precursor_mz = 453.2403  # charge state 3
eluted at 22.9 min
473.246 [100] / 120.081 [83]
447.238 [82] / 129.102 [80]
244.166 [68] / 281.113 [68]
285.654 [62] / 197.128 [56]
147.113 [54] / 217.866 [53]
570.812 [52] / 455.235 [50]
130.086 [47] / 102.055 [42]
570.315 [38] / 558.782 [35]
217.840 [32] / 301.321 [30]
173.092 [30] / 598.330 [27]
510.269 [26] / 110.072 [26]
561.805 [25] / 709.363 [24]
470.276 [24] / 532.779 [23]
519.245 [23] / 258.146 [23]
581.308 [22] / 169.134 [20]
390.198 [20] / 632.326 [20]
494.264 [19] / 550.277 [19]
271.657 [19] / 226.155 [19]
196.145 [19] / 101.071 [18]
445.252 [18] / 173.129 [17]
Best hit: QLERAQLENEK (99%)
Modified residues: none
Theoretical neutral mass: 1356.6997 Da
Explained intensity: 40%
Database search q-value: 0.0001
From protein: Radixin (Rdx, P26043)
Location: 317-327
Identified fragments:
473.246 [100] <n/a> / 120.081 [83] <n/a>
447.238 [82] <p-H2O+++> / 129.102 [80] <y1-H2O>
244.166 [68] <n/a> / 281.113 [68] <n/a>
285.654 [62] <n/a> / 197.128 [56] <n/a>
147.113 [54] <y1> / 217.866 [53] <n/a>
570.812 [52] <n/a> / 455.235 [50] <n/a>
130.086 [47] <y1-NH3> / 102.055 [42] <Imm-E>
570.315 [38] <n/a> / 558.782 [35] <y9++>
217.840 [32] <n/a> / 301.321 [30] <n/a>
173.092 [30] <n/a> / 598.330 [27] <b5>
510.269 [26] <b4-NH3> / 110.072 [26] <n/a>
561.805 [25] <n/a> / 709.363 [24] <b6-NH3>
470.276 [24] <n/a> / 532.779 [23] <b9-H2O++>
519.245 [23] <y4> / 258.146 [23] <y2-H2O>
581.308 [22] <b5-NH3> / 169.134 [20] <n/a>
390.198 [20] <y3> / 632.326 [20] <y5>
494.264 [19] <y8++> / 550.277 [19] <y9-NH3++>
271.657 [19] <n/a> / 226.155 [19] <n/a>
196.145 [19] <n/a> / 101.071 [18] <a1>
445.252 [18] <n/a> / 173.129 [17] <n/a>

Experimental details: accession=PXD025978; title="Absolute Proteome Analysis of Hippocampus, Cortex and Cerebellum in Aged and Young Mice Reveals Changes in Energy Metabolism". Biological source: Mus musculus. Sample conditions: strain: C57BL/10J; extract: SDS lysate, MED FASP LysC and trypsin digest. Enzyme used for proteolysis: trypsin. Instrument = Q Exactive HF; fragmentation = HCD.